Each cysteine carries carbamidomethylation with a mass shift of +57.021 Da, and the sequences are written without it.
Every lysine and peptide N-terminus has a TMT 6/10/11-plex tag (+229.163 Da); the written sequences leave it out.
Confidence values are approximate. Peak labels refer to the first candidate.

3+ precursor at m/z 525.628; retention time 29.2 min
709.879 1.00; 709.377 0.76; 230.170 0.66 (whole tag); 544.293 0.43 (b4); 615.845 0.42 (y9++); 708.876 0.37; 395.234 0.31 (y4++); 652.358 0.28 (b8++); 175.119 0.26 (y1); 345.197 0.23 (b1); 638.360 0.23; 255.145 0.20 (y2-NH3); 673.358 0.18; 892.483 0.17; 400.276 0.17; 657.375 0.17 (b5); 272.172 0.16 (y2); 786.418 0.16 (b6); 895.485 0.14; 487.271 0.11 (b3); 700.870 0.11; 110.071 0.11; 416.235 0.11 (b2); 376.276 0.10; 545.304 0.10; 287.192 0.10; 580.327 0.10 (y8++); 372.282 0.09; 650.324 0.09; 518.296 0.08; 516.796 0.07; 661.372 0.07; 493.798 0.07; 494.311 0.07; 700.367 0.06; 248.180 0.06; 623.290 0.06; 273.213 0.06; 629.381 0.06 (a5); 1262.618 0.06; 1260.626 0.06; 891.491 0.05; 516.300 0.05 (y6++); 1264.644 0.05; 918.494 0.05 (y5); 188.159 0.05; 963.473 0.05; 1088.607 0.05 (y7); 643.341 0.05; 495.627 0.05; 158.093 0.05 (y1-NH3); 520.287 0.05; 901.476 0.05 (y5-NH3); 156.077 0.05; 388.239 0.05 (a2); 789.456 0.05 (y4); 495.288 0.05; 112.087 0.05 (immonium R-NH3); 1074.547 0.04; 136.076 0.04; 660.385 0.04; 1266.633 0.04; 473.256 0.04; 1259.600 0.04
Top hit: DAAGLECKPR
ID confidence: almost certain
Mods: only the fixed ones
Formula: C61[13C]8H117N17[15N]2O20S
Cleavages seen: 8 of 9
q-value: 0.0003
Precursor neutral mass: 1573.862 Da
Order not shown by the fragments: C7-K8

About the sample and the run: Species in the dataset: Homo sapiens and Mus musculus. The digesting enzyme was trypsin. Ion dissociation was performed by HCD.